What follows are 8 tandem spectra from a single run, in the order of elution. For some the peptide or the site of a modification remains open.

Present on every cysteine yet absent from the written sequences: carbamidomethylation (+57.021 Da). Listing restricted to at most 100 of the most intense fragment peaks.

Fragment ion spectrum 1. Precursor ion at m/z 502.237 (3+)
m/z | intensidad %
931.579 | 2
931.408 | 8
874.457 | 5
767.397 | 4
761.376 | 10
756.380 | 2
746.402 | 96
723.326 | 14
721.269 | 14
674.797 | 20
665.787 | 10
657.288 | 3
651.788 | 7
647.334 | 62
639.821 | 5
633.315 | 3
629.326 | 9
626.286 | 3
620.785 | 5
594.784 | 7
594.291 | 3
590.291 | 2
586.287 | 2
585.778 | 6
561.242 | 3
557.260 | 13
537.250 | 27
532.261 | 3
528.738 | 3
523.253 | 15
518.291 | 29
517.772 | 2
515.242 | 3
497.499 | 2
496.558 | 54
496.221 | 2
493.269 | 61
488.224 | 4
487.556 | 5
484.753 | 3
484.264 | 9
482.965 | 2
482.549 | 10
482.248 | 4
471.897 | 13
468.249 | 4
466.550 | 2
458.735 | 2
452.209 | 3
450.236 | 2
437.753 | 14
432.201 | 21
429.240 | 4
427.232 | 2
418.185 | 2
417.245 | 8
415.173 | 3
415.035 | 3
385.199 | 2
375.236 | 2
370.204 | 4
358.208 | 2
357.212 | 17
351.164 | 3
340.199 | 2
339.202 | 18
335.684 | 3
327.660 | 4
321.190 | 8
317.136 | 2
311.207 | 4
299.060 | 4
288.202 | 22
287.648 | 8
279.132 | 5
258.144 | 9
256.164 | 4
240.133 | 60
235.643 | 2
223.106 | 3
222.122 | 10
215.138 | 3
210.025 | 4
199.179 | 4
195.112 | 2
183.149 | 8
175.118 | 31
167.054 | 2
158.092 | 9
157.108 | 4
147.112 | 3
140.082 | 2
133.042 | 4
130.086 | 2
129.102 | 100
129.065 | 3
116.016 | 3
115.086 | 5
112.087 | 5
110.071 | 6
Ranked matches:
- RCTRPICEPCR: 99%
Formula: C58H101N23O18S3
Bonds covered: 9 of 10
Peptide ends: one end was not made by the enzyme
Peak assignments:
* 175.12 = y1+
* 432.20 = y3+
* 561.24 = y4+
* 721.27 = y5+
* 931.41 = y7+
* 594.78 = y9++
* 674.80 = y10++
* 317.14 = b2+
* 418.19 = b3+
* 287.65 = b4++
* 537.25 = b8++
* 585.78 = b9++
* 665.79 = b10++
* 157.11 = y1-H2O+
* 158.09 = y1-NH3+
* 415.17 = y3-NH3+
* 557.26 = b4-NH3+
* 279.13 = b4-NH3++
* 327.66 = b5-NH3++
* 767.40 = b6-NH3+
* 528.74 = b8-NH3++
* 496.56 = p-NH3+++
* 112.09 = imm R-NH3
* 133.04 = imm C(cam)

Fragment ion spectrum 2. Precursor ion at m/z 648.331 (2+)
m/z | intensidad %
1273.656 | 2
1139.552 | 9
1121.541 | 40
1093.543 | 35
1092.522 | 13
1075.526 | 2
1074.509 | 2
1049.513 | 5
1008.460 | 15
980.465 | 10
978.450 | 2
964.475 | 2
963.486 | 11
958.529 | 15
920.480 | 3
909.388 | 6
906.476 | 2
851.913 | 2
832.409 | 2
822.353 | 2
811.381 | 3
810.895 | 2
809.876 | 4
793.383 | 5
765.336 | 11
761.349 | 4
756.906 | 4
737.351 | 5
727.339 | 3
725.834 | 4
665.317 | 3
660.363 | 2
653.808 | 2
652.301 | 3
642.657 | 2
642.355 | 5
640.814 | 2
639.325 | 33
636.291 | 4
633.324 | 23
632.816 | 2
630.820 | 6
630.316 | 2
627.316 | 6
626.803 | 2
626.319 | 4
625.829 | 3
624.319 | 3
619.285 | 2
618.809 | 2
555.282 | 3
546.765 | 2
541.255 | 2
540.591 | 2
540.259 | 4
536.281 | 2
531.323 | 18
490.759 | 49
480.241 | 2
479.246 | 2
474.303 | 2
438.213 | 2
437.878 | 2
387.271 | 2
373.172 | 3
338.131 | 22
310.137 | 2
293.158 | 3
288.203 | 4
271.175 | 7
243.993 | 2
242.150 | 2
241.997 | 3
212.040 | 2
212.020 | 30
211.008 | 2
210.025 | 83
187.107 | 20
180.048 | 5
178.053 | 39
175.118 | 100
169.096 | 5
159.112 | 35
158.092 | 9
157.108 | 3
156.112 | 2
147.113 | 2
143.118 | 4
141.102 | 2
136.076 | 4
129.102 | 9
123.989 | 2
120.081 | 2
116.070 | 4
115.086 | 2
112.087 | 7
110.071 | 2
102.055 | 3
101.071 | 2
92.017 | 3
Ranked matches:
- SVEGLQEGSVLR + a sodium ion in place of a proton (+21.982 Da) (site open): 90%
Peak assignments:
* 175.12 = y1+
* 288.20 = y2+
* 387.27 = y3+
* 474.30 = y4+
* 531.32 = y5+
* 660.36 = y6+
* 958.53 = y9+
* 555.28 = y10++
* 187.11 = b2+
* 338.13 = b3+
* 636.29 = b6+
* 765.34 = b7+
* 822.35 = b8+
* 909.39 = b9+
* 1008.46 = b10+
* 1121.54 = b11+
* 157.11 = y1-H2O+
* 158.09 = y1-NH3+
* 271.18 = y2-NH3+
* 642.36 = y6-H2O+
* 1092.52 = y10-NH3+
* 546.77 = y10-NH3++
* 169.10 = b2-H2O+
* 159.11 = a2+
* 310.14 = a3+
* 980.47 = a10+
* 1093.54 = a11+
* 639.33 = p-H2O++
* 242.15 = int. LQ
* 373.17 = int. EGSV
* 101.07 = imm Q
* 102.06 = imm E
* 112.09 = imm R-NH3

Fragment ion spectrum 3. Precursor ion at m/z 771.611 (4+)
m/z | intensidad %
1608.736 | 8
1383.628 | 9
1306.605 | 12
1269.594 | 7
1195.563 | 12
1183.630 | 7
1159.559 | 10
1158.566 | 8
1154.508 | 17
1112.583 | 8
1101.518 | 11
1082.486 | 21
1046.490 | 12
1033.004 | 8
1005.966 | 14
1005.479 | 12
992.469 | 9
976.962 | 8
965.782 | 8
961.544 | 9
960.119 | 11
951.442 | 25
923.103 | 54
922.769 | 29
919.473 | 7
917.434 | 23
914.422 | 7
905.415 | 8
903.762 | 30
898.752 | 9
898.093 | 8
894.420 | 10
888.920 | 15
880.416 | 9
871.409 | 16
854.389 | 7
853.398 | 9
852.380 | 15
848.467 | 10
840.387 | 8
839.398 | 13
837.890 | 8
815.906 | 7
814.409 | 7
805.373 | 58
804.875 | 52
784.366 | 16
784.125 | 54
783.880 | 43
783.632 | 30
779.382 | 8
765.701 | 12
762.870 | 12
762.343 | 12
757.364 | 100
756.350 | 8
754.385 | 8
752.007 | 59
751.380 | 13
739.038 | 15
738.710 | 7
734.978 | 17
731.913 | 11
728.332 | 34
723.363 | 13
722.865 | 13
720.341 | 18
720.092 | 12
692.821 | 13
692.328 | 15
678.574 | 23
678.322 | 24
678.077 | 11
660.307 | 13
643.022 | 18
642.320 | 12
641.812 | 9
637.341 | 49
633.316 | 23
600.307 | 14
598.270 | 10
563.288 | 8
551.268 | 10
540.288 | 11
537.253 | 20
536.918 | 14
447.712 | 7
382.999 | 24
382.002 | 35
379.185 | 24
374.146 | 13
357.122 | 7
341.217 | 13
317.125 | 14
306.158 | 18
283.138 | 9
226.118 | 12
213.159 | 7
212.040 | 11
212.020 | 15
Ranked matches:
- GMQGPPGPRENQGPAPQGMIMGHPPQEMR as its M+1 isotope: 95%
Formula: C128H204N42O39S4
Bonds covered: 16 of 28
Source protein: pre-mRNA 3' end processing protein WDR33 (WDR33, Q9C0J8)
Protein's organism: Homo sapiens
Peak assignments:
* 306.16 = y2+
* 660.31 = y5+
* 757.36 = y6+
* 379.19 = y6++
* 894.42 = y7+
* 447.71 = y7++
* 951.44 = y8+
* 1082.49 = y9+
* 1195.56 = y10+
* 1383.63 = y12+
* 692.33 = y12++
* 756.35 = y13++
* 1608.74 = y14+
* 804.88 = y14++
* 536.92 = y14+++
* 840.39 = y15++
* 888.92 = y16++
* 917.43 = y17++
* 871.41 = y24+++
* 903.76 = y25+++
* 922.77 = y26+++
* 317.13 = b3+
* 374.15 = b4+
* 1306.61 = b13+
* 880.42 = y16-NH3++
* 357.12 = b4-NH3+
* 992.47 = b20-NH3++
* 1154.51 = b23-H2O++
* 226.12 = int. GPA
* 283.14 = int. QGP
* 537.25 = y14+++ M+1
* 805.37 = y14++ M+1
* 923.10 = y26+++ M+1

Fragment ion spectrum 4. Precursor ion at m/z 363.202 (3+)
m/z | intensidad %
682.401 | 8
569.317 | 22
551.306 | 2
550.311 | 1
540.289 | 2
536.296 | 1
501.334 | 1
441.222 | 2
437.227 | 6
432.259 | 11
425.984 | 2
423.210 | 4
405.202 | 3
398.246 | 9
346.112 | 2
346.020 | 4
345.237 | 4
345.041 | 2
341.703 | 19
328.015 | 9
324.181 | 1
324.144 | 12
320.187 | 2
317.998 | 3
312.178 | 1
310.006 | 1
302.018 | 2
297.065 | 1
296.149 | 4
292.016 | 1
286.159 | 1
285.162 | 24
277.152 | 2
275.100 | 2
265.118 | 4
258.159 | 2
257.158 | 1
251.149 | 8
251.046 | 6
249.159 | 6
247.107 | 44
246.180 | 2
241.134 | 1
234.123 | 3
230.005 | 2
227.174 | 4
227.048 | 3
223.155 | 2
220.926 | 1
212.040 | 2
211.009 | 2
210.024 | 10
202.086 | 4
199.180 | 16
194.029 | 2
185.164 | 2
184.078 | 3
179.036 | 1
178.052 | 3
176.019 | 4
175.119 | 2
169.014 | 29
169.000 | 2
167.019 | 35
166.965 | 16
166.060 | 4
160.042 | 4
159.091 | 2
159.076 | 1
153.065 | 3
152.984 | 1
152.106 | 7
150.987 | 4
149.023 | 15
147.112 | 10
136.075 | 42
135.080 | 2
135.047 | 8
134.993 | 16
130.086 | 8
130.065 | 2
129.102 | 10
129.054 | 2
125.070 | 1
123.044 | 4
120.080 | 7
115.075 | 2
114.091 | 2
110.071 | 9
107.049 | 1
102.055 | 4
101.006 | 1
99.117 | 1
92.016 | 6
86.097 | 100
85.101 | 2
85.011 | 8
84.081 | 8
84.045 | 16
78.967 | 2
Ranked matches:
- EYIIHWVK: 99%
Formula: C54H78N12O12
Bonds covered: 7 of 7
Peptide ends: one end was not made by the enzyme
Peak assignments:
* 147.11 = y1+
* 246.18 = y2+
* 432.26 = y3+
* 569.32 = y4+
* 285.16 = y4++
* 682.40 = y5+
* 341.70 = y5++
* 398.25 = y6++
* 320.19 = y7+++
* 129.10 = y1-H2O+
* 130.09 = y1-NH3+
* 551.31 = y4-H2O+
* 275.10 = b2-H2O+
* 102.06 = a1+
* 265.12 = a2+
* 423.21 = int. HWV
* 437.23 = int. IHW
* 536.30 = int. IHWV
* 550.31 = int. IIHW
* 84.05 = imm E-H2O
* 84.08 = imm K-NH3
* 86.10 = imm L/I
* 110.07 = imm H
* 136.08 = imm Y
* 159.09 = imm W

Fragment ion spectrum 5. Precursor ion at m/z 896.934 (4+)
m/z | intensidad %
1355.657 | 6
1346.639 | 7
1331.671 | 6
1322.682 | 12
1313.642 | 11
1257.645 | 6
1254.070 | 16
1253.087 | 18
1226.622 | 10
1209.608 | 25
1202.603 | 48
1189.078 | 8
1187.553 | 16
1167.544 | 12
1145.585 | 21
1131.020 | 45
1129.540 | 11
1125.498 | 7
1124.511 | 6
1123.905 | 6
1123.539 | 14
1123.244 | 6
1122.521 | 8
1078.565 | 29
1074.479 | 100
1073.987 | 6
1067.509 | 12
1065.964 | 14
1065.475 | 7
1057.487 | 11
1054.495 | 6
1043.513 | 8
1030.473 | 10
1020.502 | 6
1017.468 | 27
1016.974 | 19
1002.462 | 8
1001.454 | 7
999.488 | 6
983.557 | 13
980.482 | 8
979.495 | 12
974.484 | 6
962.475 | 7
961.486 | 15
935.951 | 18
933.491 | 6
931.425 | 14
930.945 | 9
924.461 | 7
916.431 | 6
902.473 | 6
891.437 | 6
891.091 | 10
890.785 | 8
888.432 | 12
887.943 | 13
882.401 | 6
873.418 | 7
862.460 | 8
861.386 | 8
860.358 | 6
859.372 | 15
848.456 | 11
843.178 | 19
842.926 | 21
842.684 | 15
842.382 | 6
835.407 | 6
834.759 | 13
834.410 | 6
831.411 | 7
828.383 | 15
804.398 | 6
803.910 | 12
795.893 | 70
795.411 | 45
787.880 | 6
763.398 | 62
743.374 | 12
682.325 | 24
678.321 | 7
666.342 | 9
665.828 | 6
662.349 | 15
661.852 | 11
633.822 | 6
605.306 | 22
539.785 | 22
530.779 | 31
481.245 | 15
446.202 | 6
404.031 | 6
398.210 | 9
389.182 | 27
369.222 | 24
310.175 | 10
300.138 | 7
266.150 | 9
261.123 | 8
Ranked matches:
- GRPNAADLPSVMLLN[Deamidated]GDCSENLKKEEGTSEPPR as its M+2 isotope: 80%
- GRPNAADLPSVMLLNGDCSEN[Deamidated]LKKEEGTSEPPR as its M+2 isotope: 5%
Source protein: Clustered mitochondria protein homolog (Cluh, A0A0R4J140)
Protein's organism: Mus musculus
Peak assignments (best match):
* 369.22 = y3+
* 743.37 = y7+
* 1001.45 = y9+
* 1129.54 = y10+
* 1257.65 = y11+
* 930.95 = y16++
* 1016.97 = y18++
* 678.32 = y18+++
* 1074.48 = y19++
* 1131.02 = y20++
* 1187.55 = y21++
* 1253.09 = y22++
* 682.33 = b7+
* 795.41 = b8+
* 398.21 = b8++
* 979.50 = b10+
* 1078.57 = b11+
* 539.79 = b11++
* 1209.61 = b12+
* 605.31 = b12++
* 1322.68 = b13+
* 661.85 = b13++
* 481.25 = y4-NH3+
* 1065.48 = y19-H2O++
* 1065.96 = y19-NH3++
* 1122.52 = y20-NH3++
* 961.49 = b10-H2O+
* 962.48 = b10-NH3+
* 530.78 = b11-H2O++
* 795.89 = b16-NH3++
* 662.35 = b13++ M+1
* 1002.46 = y9+ M+1
* 1017.47 = y18++ M+1

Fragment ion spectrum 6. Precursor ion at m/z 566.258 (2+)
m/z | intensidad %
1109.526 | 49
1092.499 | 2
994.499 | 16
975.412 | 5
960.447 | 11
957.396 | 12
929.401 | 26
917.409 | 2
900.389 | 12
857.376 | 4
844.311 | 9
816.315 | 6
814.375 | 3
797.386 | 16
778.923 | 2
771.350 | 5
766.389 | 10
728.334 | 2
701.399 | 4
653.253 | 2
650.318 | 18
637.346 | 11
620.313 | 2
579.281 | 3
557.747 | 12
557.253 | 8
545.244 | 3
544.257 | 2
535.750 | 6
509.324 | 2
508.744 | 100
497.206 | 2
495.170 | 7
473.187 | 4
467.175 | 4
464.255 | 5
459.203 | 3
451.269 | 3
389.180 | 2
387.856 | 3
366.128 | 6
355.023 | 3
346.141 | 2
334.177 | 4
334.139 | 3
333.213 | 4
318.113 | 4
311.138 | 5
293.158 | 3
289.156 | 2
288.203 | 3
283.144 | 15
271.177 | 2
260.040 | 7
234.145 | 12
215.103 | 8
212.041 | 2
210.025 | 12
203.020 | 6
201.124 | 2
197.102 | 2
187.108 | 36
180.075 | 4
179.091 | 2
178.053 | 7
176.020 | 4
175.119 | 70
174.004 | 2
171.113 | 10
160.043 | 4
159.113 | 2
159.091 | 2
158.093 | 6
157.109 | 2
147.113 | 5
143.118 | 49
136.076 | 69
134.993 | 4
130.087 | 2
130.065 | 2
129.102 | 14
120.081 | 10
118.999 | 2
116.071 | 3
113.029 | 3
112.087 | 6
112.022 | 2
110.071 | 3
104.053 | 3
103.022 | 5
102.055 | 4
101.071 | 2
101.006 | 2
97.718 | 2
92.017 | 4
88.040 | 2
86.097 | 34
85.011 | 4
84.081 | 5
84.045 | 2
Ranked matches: no confident match

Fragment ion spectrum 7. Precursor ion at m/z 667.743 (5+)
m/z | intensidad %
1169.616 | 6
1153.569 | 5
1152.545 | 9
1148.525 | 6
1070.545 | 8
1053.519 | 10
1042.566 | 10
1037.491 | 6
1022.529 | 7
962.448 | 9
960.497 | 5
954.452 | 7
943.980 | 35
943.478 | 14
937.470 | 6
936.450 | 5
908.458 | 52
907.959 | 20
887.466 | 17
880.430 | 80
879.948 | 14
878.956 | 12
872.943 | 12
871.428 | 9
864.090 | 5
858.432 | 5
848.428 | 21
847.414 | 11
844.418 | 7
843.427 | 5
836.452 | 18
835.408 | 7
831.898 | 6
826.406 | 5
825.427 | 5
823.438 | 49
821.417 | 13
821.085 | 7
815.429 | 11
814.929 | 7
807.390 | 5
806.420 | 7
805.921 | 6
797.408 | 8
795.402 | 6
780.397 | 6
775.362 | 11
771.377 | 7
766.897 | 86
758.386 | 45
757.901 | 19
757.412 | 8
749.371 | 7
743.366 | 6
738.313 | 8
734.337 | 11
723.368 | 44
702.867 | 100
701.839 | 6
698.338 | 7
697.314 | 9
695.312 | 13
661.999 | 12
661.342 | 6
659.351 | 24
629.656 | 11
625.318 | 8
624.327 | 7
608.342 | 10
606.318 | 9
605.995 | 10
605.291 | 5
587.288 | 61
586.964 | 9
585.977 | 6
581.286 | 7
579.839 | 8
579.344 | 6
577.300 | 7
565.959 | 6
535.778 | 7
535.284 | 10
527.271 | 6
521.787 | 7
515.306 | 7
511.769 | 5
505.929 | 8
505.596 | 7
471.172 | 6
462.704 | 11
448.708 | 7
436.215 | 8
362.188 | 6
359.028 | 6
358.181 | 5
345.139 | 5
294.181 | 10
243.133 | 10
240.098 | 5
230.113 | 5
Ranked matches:
- QTEELNKQVVSSSEQLQSCQTEIIELRR as its M+2 isotope: 90%
Formula: C137H234N42O52S
Bonds covered: 11 of 27
Peak assignments:
* 515.31 = y8++
* 659.35 = y10++
* 702.87 = y11++
* 766.90 = y12++
* 823.44 = y13++
* 887.47 = y14++
* 230.11 = b2+
* 843.43 = b7+
* 1070.55 = b9+
* 535.78 = b9++
* 1169.62 = b10+
* 844.42 = b15++
* 1152.55 = b20++
* 1053.52 = b27+++
* 758.39 = y12-NH3++
* 814.93 = y13-NH3++
* 878.96 = y14-NH3++
* 943.48 = y15-NH3++
* 471.17 = b4-NH3+
* 697.31 = b6-H2O+
* 954.45 = b8-NH3+
* 771.38 = b14-H2O++
* 835.41 = b15-H2O++
* 815.43 = a7+
* 345.14 = int. SEQ
* 943.98 = y15-NH3++ M+1

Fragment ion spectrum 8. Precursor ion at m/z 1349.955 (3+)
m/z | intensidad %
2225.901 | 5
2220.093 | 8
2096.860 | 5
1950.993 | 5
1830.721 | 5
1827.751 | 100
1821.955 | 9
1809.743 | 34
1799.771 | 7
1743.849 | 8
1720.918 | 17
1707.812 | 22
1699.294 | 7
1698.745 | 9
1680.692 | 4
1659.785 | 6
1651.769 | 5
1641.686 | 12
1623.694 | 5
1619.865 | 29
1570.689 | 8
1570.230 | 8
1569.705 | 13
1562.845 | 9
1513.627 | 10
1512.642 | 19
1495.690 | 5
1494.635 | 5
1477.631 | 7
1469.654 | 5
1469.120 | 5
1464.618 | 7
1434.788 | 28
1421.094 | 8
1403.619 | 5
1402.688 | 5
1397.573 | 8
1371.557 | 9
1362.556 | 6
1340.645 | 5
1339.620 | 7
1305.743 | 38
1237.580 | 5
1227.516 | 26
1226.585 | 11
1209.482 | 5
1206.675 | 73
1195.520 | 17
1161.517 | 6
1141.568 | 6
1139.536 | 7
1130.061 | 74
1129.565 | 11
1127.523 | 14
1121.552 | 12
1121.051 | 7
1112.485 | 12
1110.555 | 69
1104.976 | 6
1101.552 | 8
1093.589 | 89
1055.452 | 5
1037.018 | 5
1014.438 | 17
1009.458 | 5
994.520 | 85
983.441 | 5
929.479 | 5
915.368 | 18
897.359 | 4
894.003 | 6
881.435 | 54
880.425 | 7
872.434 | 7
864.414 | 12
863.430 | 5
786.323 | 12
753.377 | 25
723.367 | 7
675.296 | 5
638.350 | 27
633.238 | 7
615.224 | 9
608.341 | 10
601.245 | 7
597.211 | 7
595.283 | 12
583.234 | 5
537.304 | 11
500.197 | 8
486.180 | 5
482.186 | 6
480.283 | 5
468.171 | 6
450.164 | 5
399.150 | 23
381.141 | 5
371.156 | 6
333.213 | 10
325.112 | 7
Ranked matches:
- EEGTSEPPREN[Deamidated]GLDEGEPGDETTGQEVIVIQDTGFSVK as its M+1 isotope: 90%
Formula: C169H264N44O71
Bonds covered: 23 of 37
Source protein: Clustered mitochondria protein homolog (Cluh, Q5SW19)
Protein's organism: Mus musculus
Peak assignments:
* 333.21 = y3+
* 480.28 = y4+
* 537.30 = y5+
* 638.35 = y6+
* 753.38 = y7+
* 881.44 = y8+
* 994.52 = y9+
* 1093.59 = y10+
* 1206.68 = y11+
* 1305.74 = y12+
* 1434.79 = y13+
* 1562.85 = y14+
* 1619.87 = y15+
* 1720.92 = y16+
* 1821.96 = y17+
* 1950.99 = y18+
* 2220.09 = y21+
* 1110.56 = y21++
* 1707.81 = y32++
* 633.24 = b6+
* 983.44 = b9+
* 1112.49 = b10+
* 1227.52 = b11+
* 1512.64 = b14+
* 1641.69 = b15+
* 1827.75 = b17+
* 2096.86 = b20+
* 2225.90 = b21+
* 1371.56 = b26++
* 1421.09 = b27++
* 1477.63 = b28++
* 863.43 = y8-H2O+
* 864.41 = y8-NH3+
* 1101.55 = y21-H2O++
* 1699.29 = y32-NH3++
* 399.15 = b4-H2O+
* 486.18 = b5-H2O+
* 615.22 = b6-H2O+
* 1494.64 = b14-H2O+
* 1680.69 = b16-H2O+
* 1809.74 = b17-H2O+
* 1362.56 = b26-H2O++
* 1469.12 = b28-NH3++
* 500.20 = int. PGDET
* 595.28 = int. PPREN[Deamidated]
* 601.25 = int. PGDETT

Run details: Species listed for the study: Homo sapiens and Mus musculus. Digestion: trypsin. Note that the instrument was Q Exactive.